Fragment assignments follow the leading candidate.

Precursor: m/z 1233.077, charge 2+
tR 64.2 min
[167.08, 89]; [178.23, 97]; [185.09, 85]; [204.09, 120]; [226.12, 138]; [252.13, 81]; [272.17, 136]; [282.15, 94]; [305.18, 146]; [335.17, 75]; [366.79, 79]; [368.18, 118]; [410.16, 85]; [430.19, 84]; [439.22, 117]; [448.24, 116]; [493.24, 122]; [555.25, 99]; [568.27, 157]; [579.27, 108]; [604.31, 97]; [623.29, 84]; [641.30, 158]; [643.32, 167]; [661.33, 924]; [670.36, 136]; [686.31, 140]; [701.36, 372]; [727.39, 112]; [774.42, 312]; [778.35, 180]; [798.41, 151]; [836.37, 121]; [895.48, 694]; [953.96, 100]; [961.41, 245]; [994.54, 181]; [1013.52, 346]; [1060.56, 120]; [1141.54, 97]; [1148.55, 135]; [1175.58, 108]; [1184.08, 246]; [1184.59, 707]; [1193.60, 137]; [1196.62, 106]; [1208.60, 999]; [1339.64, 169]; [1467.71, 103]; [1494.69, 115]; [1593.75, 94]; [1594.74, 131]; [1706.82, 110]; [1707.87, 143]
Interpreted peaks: [(305.18, "y3"), (493.24, "y5"), (661.33, "y7"), (774.42, "y8"), (1196.62, "y11"), (641.30, "b6"), (778.35, "b7"), (643.32, "y7-H2O"), (623.29, "b6-H2O"), (961.41, "b10-H3PO4"), (1494.69, "b14-H3PO4"), (1593.75, "b15-H3PO4"), (1706.82, "b16-H3PO4"), (1184.08, "parent-H3PO4^2"), (226.12, "int. PAG"), (1594.74, "b15-H3PO4 13C")]
Suggested sequence: LSSESHHGGS(+79.97)PIHWVLPAGMSAK (very likely, 90%)
Molecular formula: C105H162N31O34PS; Species: Mus musculus

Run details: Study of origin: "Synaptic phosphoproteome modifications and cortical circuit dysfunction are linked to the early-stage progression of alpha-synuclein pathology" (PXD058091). Taxon: Mus musculus. Experimental condition: strain: C57; material: sensorimotor cortex homogenate; treatment: alpha-synuclein preformed fibrils; time: 3 months post-injection; extract: phosphopeptide enrichment (PolyMAC). The proteins were cleaved with trypsin. Peptides were fragmented with HCD and the spectra were recorded on Orbitrap Fusion Lumos.